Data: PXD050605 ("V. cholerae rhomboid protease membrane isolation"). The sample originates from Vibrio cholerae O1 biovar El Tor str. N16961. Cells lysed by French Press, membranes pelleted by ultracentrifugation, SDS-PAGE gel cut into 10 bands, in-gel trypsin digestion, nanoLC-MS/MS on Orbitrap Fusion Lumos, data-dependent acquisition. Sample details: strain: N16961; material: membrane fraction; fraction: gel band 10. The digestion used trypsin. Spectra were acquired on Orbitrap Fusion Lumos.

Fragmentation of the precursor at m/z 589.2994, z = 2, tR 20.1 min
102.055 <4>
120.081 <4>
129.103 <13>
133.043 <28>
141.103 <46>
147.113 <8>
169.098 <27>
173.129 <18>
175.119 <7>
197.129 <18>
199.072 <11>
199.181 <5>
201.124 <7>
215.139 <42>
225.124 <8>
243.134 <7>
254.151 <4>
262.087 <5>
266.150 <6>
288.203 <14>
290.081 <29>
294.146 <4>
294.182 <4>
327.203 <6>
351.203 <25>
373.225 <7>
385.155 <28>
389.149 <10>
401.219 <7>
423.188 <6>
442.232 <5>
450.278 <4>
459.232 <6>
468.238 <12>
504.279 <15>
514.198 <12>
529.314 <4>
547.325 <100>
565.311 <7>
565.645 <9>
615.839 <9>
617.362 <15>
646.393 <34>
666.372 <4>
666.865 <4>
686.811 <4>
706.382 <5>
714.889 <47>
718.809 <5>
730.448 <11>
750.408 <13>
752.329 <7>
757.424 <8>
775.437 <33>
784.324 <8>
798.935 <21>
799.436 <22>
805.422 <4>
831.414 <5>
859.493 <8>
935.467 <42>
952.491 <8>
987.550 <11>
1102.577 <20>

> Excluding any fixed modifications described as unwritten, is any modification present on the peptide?
Yes, as follows: carbamidomethylation on C3.

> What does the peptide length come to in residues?
The peptide is 10 residues long.

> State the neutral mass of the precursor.
Subtract 1.00728 from the m/z and multiply the result by 2: 1176.584 Da.

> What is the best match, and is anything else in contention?
ELC[+57.0215]EVPVGFK
Chance of being right: 99%

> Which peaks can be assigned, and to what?
102.055 (a1) | 120.081 (imm F) | 129.103 (y1-H2O) | 133.043 (imm C(cam)) | 147.113 (y1) | 197.129 (internal-VP) | 215.139 (a2) | 225.124 (b2-H2O) | 243.134 (b2) | 254.151 (internal-PVG) | 262.087 (internal-C[+57.0215]E-CO) | 290.081 (internal-C[+57.0215]E) | 294.182 (y2) | 351.203 (y3) | 385.155 (b3-H2O) | 389.149 (internal-C[+57.0215]EV) | 401.219 (internal-PVGF) | 459.232 (y8-H2O^2) | 468.238 (y8^2) | 514.198 (b4-H2O) | 547.325 (y5) | 646.393 (y6) | 757.424 (y7-H2O) | 775.437 (y7) | 935.467 (y8)
Looks chimeric with: APPAPTKDQELLSEIR (3+, m/z 588.99): 169.098 (b2) | 175.119 (y1) | 266.150 (b3) | 288.203 (y2) | 504.279 (y4) | 617.362 (y5) | 730.448 (y6) | 859.493 (y7) | 987.550 (y8) | 1102.577 (y9)